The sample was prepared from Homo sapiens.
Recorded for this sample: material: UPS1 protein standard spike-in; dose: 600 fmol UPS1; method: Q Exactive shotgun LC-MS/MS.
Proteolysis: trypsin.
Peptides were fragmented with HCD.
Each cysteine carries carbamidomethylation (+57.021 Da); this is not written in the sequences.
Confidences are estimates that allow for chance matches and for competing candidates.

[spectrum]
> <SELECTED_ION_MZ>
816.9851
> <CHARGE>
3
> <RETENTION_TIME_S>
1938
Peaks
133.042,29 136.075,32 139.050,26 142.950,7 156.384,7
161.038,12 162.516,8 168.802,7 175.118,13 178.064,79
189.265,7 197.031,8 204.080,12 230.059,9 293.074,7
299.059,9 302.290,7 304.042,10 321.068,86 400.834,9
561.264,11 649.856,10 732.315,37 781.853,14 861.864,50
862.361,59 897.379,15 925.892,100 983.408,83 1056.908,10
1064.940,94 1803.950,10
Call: CCYDGACVNNDETCEQRAAR, 0.90
PTMs: only the fixed ones; Chemical formula: C92H145N33O38S4; Monoisotopic mass: 2447.9311 Da; Bonds covered: 8 of 19; Organism: Homo sapiens
Explained peaks: a1 = 133.042 | Y immonium = 136.075 | y1 = 175.118 | a2 = 293.074 | b2 = 321.068 | y12++ = 732.315 | y13++ = 781.853 | y14++ = 861.864 | y14++ M+1 = 862.361 | y15++ = 897.379 | y16++ = 925.892 | y17++ = 983.408 | y18++ = 1064.940